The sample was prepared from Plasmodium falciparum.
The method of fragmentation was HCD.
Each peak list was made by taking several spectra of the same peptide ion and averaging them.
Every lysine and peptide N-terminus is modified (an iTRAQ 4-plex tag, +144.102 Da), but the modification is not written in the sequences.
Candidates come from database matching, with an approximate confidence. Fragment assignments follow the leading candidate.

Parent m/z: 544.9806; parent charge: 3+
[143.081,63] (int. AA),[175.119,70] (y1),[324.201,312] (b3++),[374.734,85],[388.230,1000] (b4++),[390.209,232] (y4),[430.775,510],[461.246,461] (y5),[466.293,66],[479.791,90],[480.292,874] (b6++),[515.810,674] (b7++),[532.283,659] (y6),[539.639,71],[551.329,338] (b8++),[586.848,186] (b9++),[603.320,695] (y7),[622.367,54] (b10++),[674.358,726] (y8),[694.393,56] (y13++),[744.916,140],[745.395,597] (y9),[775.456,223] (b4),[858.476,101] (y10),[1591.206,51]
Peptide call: TKEQIAAAAAASGR, probability 0.99
PTMs: only the fixed ones; Matched intensity: 88%; Backbone bonds with an ion: 10 of 13